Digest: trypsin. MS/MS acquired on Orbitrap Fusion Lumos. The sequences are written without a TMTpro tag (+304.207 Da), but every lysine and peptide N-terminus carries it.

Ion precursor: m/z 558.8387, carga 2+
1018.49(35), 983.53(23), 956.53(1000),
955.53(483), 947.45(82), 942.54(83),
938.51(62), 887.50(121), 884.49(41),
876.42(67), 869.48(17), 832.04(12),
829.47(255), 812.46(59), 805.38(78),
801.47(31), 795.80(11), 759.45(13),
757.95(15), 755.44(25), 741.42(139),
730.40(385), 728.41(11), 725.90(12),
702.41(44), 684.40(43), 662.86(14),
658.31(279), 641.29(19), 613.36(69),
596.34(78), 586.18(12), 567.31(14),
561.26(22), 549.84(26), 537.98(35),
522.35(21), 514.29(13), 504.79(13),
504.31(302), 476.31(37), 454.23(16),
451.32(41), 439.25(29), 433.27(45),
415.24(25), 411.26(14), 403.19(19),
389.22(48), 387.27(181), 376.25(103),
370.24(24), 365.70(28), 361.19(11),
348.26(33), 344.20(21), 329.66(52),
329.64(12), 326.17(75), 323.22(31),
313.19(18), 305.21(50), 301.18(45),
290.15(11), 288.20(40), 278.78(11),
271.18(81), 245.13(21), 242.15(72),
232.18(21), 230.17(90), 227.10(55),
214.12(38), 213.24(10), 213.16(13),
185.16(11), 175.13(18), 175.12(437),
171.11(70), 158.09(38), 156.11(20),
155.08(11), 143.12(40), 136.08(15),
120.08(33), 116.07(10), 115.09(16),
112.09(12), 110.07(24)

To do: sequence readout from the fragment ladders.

Precursor record: m/z 558.8387 | charge 2+ | neutral mass 1115.663 Da.

We read the y series from the C-terminus, starting from water plus a proton (19.018):
y1 175.12: +156.10 = R
y2 288.20: +113.08 = L/I
y3 387.27: +99.07 = V
y5 613.36: +226.09 = possibly E + P
y6 684.40: +71.04 = A
y7 741.42: +57.02 = G
From the final y ion to the whole peptide (MH+): 375.25 = A with the terminal +304.21

From the N-terminus, the b series, with one proton (1.007) as its origin:
b1 376.25: +375.24 = A with the terminal +304.21
b2 433.27: +57.02 = G
b3 504.31: +71.04 = A
b5 730.40: +226.09 = possibly E + P
b6 829.47: +99.07 = V
Final b -> MH+ less water: 269.19 = possibly L/I + R

Partial sequence: AGA(226.09 Da)VLR. Any L could be I.

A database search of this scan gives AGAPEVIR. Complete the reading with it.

226.09 Da is PE, whose residues add up to 226.095.
Its calculated mass is 1115.662 Da, and the precursor gives 1115.663.

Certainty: 99%
What each peak is: immonium R-17 112.09; y1-17 158.09; y1 175.12; y2-17 271.18; y2 288.20; whole tag 305.21; PEV internal 326.17; a1 348.26; y3-17 370.24; b1 376.25; y3 387.27; b2 433.27; PEVI internal 439.25; a3 476.31; b3 504.31; precursor-18^2 549.84; y5-17 596.34; y5 613.36; y6 684.40; a5 702.41; b5 730.40; y7 741.42; a6 801.47; b6 829.47